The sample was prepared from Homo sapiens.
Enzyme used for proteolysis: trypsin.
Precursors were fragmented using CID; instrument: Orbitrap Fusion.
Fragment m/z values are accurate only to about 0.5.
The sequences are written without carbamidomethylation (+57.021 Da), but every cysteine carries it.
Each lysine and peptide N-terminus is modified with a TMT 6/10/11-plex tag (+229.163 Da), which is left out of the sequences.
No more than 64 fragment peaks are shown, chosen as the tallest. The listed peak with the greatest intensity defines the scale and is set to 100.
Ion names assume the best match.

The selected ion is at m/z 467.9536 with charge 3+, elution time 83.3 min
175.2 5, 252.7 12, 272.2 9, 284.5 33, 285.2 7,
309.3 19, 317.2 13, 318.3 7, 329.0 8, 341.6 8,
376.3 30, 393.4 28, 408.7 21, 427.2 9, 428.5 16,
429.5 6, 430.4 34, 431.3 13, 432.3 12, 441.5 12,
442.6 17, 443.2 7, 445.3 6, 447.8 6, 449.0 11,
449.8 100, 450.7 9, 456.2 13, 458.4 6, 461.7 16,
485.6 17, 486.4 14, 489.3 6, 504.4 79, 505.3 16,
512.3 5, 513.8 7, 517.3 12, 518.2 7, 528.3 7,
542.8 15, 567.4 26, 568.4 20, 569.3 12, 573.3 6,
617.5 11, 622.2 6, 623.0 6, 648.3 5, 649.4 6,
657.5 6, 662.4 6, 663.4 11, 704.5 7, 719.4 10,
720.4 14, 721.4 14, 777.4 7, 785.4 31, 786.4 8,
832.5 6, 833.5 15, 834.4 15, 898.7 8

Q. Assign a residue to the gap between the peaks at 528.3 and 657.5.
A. Subtraction gives 129.2, which matches the residue mass of glutamate (E) (129.0).

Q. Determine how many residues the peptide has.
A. A total of 8 residues.

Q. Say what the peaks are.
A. 252.7 = y2++ | 309.3 = y3++ | 376.3 = y1 | 393.4 = b5++ | 449.8 = b6++ | 504.4 = y2 | 505.3 = y2 13C | 513.8 = b7++ | 528.3 = b3 | 617.5 = y3 | 657.5 = b4 | 785.4 = b5 | 786.4 = b5 13C | 898.7 = b6

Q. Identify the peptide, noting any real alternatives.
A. LANEQIQK
Confidence in the match: 98%

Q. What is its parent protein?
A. Anthrax toxin receptor 2 (ANTXR2, P58335), residues 126 to 133.

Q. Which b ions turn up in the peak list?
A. b3, b4, b5, b6 and b7.

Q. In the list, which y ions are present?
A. y1, y2 and y3.